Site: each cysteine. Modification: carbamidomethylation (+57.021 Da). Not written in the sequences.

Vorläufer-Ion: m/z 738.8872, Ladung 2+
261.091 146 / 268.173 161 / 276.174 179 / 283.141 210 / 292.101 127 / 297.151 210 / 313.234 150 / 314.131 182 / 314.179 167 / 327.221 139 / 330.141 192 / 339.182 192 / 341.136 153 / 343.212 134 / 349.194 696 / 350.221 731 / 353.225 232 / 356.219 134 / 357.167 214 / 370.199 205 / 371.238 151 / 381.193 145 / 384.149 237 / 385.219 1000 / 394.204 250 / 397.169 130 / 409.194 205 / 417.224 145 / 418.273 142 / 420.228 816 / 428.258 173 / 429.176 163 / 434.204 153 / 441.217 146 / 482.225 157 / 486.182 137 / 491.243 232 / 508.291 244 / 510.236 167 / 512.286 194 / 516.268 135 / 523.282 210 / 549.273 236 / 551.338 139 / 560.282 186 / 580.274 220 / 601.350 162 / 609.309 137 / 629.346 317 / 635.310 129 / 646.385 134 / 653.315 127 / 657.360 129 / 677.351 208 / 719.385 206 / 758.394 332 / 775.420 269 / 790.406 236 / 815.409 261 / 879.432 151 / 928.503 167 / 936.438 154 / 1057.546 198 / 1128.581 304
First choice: RIDMIEGLEAMAK
ID confidence: 0.99
Not ruled out: none found
Precursor mass error: +8.3 ppm
Share of listed intensity explained: 34%
Bonds covered: 8 of 12
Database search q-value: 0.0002
Organism: Hordeum vulgare
Order taken from the database: R1-D3, M11-K13
Fragment ions: y3 = 349.19; b3 = 385.22; y4 = 420.23; b4 = 516.27; y5 = 549.27; a5 = 601.35; b5 = 629.35; y7 = 719.39; b6 = 758.39; b7 = 815.41; b8 = 928.50; b9 = 1057.55; b10 = 1128.58

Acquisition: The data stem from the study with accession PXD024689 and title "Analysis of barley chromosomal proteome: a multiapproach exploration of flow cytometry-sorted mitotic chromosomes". The sample was obtained from Hordeum vulgare. Experimental condition: strain: Morex. The sample was digested using trypsin. Spectra from maXis.